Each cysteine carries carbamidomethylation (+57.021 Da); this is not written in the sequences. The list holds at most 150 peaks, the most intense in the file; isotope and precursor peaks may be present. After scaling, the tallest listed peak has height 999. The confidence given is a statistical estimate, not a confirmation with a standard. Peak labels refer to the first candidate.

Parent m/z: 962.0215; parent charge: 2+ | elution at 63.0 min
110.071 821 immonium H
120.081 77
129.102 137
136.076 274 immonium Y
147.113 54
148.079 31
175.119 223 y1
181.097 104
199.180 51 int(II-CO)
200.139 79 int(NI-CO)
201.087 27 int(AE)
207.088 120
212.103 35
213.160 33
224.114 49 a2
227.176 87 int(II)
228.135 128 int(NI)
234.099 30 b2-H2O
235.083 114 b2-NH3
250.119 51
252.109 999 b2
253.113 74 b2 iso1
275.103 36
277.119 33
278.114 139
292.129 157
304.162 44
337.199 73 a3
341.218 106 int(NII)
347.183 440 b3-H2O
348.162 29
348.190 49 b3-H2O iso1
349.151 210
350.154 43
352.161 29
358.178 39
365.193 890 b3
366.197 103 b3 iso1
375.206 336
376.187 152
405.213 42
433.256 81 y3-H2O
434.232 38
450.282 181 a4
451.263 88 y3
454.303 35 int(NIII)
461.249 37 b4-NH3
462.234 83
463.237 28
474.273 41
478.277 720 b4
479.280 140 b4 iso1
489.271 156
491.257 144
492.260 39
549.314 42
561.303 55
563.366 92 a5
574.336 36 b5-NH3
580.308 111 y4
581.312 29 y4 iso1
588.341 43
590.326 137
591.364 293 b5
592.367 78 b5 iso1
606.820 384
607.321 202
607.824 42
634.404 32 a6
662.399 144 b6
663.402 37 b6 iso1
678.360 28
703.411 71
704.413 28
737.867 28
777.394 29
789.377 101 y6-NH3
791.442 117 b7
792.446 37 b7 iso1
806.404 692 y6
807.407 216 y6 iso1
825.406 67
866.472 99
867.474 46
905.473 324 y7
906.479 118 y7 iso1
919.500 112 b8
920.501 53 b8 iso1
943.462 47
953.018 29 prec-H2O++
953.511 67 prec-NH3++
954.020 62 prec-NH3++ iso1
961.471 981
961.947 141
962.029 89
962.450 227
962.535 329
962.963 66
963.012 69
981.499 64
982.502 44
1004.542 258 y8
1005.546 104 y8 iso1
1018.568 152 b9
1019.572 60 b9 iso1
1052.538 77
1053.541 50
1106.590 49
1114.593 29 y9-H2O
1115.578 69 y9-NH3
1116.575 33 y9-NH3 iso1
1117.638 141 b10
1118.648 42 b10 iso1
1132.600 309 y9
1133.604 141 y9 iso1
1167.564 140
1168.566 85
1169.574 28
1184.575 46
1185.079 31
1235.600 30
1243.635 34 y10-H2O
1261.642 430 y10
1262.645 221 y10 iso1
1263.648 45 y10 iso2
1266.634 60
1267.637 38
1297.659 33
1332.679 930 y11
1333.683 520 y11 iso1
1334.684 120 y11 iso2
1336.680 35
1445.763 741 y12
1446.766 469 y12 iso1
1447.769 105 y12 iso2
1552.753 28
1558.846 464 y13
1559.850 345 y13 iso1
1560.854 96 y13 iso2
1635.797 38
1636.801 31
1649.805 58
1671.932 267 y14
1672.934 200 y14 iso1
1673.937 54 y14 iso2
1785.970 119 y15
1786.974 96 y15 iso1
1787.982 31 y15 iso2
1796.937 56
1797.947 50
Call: HNIIIAEQVVPEEYLR (confidence 0.99)
Mods: none
Monoisotopic mass: 1922.0262 Da
Precursor mass error: +1.2 ppm
Bond coverage: 13 of 15
Neutral mass: 1922.028 Da
Residues whose order the peaks leave open: P11-E12, Y14-L15

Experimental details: Protease for the digest: trypsin. Peptides were fragmented with HCD and the spectra were recorded on Orbitrap Exploris 480.